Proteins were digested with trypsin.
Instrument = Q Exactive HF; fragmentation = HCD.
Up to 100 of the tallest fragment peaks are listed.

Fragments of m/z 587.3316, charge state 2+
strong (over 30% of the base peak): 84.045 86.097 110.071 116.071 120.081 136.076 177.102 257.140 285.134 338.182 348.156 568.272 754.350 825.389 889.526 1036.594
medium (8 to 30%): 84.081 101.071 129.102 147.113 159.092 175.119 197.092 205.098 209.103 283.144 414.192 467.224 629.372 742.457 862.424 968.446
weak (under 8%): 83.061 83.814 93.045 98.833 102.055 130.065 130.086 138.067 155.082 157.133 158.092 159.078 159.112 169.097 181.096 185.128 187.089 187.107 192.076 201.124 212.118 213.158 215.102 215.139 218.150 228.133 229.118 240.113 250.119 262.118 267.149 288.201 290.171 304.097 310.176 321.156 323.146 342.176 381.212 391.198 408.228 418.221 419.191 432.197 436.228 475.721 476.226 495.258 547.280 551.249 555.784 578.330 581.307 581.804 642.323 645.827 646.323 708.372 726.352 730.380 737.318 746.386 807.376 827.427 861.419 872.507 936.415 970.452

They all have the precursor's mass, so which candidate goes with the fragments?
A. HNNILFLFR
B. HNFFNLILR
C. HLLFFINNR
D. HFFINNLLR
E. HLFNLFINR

D fits best. Looking at matched b and y ions, we get 2 for A, 3 for B, 2 for C, 7 for D and 2 for E.

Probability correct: 0.99
Assigned peaks:
86.097: imm(L/I)
110.071: imm(H)
120.081: imm(F)
158.092: y1-NH3
175.119: y1
257.140: a2
285.134: b2
288.201: y2
342.176: INN internal
408.228: FFI internal
414.192: b3-H2O
578.330: precursor-H2O^2+
629.372: y5
742.457: y6
889.526: y7
1036.594: y8